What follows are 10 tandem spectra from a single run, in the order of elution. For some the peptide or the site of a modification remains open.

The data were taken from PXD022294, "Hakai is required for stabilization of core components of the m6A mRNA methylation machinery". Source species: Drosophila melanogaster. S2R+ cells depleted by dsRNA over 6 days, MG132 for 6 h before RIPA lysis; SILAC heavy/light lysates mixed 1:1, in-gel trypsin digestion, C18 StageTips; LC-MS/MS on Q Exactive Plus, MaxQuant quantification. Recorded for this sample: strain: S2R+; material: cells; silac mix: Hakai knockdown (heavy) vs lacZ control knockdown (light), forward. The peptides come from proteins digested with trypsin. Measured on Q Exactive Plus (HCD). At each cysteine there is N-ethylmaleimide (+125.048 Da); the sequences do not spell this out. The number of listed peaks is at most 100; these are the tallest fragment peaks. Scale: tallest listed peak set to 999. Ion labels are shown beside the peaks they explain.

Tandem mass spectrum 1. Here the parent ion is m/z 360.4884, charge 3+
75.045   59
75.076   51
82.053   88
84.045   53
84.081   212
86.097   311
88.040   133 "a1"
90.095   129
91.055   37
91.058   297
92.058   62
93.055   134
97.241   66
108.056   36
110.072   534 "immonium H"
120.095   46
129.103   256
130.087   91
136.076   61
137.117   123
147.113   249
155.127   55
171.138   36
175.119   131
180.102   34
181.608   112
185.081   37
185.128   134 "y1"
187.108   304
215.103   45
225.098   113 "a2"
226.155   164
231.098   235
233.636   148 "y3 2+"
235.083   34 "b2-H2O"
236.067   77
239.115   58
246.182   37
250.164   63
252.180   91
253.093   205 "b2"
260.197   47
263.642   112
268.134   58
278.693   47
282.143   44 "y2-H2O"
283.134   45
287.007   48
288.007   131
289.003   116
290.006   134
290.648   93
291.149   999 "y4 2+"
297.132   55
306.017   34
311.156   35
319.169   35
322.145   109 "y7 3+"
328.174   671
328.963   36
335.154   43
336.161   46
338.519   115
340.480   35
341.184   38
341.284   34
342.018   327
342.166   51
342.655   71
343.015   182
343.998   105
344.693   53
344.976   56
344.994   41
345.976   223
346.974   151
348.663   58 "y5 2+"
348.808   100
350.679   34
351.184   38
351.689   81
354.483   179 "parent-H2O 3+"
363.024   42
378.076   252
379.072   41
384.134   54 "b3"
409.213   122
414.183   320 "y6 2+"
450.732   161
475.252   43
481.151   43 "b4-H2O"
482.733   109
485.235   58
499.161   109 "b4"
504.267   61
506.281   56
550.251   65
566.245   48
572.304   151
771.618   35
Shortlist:
1. DHMDDR[Label:13C(6)15N(4)]DR[Label:13C(6)15N(4)]	95%
Error: +6.4 ppm | Explained intensity: 27% | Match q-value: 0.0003 | Source protein: FI21236p1 (rump, Q9VHC7)

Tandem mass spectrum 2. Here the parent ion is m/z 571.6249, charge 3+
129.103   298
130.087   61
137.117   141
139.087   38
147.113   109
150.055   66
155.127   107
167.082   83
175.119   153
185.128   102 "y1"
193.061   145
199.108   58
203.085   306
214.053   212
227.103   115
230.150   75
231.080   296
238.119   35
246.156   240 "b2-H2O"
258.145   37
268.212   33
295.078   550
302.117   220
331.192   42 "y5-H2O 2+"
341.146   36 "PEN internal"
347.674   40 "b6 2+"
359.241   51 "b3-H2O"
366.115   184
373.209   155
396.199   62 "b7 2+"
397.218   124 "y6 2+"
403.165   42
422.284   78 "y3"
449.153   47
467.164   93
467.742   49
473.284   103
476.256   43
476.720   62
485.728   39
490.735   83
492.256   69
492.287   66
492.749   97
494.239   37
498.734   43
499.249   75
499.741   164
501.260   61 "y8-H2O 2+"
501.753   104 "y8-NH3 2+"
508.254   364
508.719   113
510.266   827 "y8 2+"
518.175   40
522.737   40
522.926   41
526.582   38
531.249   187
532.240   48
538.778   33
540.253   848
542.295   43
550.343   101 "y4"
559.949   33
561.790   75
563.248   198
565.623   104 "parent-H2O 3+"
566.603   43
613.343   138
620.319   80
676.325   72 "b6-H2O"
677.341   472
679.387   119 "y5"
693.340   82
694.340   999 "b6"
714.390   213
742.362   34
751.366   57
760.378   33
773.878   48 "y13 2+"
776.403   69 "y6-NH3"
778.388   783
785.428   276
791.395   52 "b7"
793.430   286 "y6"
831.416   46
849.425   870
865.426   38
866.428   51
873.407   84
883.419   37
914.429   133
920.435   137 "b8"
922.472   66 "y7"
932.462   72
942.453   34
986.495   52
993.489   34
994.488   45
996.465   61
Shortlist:
1. R[Label:13C(6)15N(4)]PLDSDPENEQTK[Label:13C(6)15N(2)]R[Label:13C(6)15N(4)]	99%
Error: +2.6 ppm | Explained intensity: 27% | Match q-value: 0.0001

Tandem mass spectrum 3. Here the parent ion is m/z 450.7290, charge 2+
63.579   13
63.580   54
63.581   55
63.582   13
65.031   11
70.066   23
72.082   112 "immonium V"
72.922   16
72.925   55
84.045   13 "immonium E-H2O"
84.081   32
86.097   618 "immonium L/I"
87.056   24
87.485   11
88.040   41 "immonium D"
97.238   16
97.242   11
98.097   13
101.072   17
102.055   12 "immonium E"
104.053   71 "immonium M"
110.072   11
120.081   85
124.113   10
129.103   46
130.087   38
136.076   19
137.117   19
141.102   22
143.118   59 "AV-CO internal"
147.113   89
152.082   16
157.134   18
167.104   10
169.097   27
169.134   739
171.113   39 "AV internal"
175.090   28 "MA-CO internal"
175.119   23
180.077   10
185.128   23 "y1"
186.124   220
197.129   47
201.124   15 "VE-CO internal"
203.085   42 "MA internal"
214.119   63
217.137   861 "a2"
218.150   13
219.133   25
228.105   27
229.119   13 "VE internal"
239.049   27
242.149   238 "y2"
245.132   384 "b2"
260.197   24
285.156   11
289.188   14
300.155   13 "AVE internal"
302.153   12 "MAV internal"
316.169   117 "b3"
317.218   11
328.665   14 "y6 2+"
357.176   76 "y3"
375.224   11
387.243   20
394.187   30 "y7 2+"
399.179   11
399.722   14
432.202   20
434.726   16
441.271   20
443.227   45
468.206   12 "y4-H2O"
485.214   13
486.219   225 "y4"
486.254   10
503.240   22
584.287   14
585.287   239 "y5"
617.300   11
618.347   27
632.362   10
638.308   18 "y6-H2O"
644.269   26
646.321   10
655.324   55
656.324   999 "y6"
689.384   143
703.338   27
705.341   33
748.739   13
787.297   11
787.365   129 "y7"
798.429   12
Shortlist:
1. LMAVEDGR[Label:13C(6)15N(4)]	99%
Error: +2.7 ppm | Explained intensity: 63% | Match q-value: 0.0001 | Source protein: Programmed cell death protein 4 (Pdcd4, Q9VY91)

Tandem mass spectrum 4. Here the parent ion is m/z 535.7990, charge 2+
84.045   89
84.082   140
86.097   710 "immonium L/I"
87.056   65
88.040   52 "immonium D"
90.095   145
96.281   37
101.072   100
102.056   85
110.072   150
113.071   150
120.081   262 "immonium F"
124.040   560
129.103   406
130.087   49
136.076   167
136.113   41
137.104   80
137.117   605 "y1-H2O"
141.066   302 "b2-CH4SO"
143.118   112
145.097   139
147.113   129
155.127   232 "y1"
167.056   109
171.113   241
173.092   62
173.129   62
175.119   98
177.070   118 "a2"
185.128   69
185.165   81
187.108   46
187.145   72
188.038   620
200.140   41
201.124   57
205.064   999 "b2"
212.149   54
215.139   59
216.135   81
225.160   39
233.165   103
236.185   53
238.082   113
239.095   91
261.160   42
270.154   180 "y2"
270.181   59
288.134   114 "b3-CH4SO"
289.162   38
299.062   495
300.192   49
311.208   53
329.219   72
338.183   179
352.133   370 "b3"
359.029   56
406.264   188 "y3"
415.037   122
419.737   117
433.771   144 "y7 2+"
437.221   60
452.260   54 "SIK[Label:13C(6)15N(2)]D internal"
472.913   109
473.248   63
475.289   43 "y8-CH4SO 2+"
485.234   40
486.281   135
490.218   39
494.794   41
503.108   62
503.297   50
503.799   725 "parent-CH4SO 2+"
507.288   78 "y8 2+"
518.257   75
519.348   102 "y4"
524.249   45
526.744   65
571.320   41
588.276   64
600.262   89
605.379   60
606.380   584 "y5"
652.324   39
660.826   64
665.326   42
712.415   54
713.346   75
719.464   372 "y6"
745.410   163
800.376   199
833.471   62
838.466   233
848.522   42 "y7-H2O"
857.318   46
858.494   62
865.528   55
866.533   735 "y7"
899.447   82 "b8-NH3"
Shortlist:
1. GM[Oxidation]FISIK[Label:13C(6)15N(2)]DK[Label:13C(6)15N(2)]	99%
Error: +2.0 ppm | Explained intensity: 46% | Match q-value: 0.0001

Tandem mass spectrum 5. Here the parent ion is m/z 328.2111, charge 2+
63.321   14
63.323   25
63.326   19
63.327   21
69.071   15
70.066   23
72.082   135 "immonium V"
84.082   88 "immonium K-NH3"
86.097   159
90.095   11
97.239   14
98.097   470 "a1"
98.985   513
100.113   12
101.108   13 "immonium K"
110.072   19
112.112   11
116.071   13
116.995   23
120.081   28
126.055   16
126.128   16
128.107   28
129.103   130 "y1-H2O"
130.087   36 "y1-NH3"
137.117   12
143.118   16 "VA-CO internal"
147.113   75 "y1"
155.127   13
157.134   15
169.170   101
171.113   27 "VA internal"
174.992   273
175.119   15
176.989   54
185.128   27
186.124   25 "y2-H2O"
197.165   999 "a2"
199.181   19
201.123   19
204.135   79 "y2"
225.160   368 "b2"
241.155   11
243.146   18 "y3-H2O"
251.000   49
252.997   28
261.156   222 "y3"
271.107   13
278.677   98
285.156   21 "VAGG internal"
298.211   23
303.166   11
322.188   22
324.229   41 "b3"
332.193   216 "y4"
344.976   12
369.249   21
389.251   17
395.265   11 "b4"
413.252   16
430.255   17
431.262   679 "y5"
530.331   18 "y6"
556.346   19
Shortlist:
1. [Delta:H(2)C(2)]-VVVAGGK	75%
2. none of these	25%

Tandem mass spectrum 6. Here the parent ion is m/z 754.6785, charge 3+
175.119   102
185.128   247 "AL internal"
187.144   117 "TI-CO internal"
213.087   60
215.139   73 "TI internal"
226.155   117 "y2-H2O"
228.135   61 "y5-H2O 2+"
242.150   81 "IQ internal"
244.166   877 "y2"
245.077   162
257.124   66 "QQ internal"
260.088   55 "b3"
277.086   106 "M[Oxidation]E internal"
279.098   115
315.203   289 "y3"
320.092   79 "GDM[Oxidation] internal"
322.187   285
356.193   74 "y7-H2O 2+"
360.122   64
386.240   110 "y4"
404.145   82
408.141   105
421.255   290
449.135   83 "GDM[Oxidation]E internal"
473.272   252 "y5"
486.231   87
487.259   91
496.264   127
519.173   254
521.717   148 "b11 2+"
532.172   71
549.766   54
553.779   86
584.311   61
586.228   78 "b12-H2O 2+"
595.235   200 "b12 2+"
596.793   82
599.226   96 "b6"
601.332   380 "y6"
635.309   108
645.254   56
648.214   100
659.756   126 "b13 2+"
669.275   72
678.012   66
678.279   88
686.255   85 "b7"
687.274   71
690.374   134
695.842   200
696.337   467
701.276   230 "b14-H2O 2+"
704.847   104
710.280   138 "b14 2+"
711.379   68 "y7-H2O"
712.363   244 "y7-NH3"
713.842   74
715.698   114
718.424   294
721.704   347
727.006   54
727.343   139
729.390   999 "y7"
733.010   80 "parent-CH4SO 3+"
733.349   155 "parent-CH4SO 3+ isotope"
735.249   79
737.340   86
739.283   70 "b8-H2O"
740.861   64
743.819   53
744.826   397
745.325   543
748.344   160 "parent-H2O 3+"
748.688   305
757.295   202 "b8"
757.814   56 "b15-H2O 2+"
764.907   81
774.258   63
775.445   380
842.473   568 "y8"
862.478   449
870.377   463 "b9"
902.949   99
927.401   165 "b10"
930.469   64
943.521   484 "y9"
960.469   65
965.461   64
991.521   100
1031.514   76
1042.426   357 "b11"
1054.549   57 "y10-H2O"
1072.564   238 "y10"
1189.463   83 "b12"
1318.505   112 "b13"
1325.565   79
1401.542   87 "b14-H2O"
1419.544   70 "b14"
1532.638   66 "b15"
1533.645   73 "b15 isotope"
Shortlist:
1. GSDMAHSALGDM[Oxidation]ETIQQSAAPK isolated at M+1	99%
Explained intensity: 54% | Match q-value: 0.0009 | Source protein: ADP-ribosylation factor GTPase activating protein 3, isoform H (ArfGAP3, A8JNX0)

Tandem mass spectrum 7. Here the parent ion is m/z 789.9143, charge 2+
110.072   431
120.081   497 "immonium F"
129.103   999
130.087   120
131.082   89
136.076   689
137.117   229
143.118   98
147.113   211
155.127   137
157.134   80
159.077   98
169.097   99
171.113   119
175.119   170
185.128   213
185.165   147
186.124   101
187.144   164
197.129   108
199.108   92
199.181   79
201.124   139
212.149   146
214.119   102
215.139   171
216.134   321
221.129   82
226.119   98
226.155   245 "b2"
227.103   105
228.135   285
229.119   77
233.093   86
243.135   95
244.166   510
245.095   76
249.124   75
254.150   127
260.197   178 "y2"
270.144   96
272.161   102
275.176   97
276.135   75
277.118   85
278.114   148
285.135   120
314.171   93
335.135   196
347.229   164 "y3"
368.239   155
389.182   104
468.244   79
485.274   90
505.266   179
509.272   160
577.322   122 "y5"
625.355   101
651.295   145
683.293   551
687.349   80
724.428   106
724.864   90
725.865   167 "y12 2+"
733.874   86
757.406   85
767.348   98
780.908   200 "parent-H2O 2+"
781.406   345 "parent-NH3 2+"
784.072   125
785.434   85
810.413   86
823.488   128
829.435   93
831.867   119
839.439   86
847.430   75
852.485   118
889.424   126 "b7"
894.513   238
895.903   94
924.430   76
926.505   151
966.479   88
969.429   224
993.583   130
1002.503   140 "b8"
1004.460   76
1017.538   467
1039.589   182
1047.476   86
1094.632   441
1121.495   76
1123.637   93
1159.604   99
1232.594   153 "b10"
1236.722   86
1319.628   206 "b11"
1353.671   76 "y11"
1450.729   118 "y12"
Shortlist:
1. KPQ[Deamidated]SFNWLTESKL	45%
2. KPQSFN[Deamidated]WLTESKL	25%
3. none of these	30%
The fragments leave the site open.

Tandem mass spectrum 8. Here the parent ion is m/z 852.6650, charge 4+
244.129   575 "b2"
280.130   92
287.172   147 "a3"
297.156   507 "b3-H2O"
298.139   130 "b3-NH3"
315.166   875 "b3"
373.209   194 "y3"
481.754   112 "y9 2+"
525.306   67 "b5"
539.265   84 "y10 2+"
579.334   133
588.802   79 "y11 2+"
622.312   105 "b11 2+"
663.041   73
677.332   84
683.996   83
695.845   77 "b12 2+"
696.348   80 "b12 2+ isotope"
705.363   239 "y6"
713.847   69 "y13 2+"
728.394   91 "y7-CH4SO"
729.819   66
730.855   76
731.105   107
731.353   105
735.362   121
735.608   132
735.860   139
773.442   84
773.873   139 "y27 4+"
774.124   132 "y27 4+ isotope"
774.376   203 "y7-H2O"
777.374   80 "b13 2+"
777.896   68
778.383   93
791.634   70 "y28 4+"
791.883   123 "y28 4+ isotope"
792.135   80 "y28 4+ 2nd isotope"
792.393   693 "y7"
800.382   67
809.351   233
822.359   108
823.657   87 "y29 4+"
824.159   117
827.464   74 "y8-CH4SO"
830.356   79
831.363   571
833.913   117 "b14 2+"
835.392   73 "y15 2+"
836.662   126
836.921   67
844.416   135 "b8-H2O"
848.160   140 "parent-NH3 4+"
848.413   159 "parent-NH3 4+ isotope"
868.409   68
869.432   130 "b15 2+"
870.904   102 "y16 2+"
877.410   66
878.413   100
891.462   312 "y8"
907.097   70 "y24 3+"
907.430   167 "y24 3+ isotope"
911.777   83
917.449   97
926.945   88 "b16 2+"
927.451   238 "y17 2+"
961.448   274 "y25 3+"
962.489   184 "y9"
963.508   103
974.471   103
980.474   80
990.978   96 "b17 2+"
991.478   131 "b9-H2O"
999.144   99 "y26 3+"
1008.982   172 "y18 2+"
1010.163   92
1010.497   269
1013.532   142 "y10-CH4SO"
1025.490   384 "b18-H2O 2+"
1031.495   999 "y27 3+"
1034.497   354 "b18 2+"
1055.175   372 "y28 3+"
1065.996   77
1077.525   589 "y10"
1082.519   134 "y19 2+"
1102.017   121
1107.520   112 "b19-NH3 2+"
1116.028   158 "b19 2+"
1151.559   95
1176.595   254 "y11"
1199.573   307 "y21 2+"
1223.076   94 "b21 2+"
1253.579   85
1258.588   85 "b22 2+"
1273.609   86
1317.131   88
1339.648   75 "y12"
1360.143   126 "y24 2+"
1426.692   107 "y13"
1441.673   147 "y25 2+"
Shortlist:
1. DKAPIYSSFPHFYLADQSYVDAVSGM[Oxidation]KPEK isolated at M+1	99%
Explained intensity: 73% | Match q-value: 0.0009 | Source protein: Protein croquemort (crq, Q27367)

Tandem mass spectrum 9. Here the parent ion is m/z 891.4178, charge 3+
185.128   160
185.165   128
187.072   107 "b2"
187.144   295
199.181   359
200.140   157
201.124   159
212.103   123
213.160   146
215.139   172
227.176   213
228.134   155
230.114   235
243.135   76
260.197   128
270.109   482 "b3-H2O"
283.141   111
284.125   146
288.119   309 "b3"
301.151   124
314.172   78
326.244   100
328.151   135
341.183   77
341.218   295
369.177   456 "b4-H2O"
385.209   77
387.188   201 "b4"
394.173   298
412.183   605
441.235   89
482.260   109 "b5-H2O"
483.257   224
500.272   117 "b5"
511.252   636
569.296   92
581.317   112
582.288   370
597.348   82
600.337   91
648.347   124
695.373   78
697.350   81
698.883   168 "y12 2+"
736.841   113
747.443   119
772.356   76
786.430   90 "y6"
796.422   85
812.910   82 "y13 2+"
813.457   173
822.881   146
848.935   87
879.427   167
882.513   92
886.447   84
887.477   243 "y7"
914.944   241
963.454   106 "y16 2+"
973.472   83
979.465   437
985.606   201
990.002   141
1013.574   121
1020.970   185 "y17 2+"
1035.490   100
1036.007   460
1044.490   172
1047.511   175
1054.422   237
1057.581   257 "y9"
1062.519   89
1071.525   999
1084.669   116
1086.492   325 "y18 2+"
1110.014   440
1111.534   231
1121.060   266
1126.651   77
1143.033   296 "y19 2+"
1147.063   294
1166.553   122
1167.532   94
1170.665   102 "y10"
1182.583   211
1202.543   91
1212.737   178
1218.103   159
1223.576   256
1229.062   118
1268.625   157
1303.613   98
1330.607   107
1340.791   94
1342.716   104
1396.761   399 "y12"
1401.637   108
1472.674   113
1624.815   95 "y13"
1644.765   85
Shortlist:
1. DATVLMDDDACPELGITLQNHFK isolated at M+1	99%
Explained intensity: 22% | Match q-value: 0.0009 | Source protein: Uncharacterized protein, isoform C (Dmel\CG11883, A8DY95)

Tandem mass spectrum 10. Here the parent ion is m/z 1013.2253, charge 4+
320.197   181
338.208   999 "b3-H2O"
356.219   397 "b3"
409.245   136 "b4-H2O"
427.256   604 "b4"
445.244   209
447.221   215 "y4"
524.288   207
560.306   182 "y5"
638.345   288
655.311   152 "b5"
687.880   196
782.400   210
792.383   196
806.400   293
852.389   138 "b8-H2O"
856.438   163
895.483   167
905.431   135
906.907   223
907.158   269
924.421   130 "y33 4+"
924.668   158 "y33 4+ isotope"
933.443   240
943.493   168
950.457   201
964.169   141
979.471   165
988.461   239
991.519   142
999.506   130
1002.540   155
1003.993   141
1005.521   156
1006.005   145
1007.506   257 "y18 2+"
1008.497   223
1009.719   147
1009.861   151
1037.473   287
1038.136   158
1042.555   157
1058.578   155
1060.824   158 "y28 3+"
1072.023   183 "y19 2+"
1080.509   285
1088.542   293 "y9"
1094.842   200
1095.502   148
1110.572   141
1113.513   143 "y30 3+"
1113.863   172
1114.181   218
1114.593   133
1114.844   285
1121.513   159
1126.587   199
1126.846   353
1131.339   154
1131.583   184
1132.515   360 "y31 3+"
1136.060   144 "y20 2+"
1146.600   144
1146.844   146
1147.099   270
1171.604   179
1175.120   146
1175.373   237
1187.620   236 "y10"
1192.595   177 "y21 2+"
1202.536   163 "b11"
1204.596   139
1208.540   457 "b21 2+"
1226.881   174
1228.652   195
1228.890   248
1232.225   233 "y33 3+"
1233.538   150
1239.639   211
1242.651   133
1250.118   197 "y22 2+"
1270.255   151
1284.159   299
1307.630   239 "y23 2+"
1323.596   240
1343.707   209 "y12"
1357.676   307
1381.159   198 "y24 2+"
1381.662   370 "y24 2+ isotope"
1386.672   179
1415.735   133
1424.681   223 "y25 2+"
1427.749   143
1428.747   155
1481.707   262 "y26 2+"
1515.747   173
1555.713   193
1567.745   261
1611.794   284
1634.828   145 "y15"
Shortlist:
1. [Acetyl]-LSLACGGTAM[Oxidation]NSFDDLQEEHLGYAGVVYEHVLGENK	85%
2. none of these	15%
Error: +6.5 ppm | Explained intensity: 36% | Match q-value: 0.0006 | Source protein: Chaperonin containing TCP1 subunit 6 (CCT6, Q9VXQ5)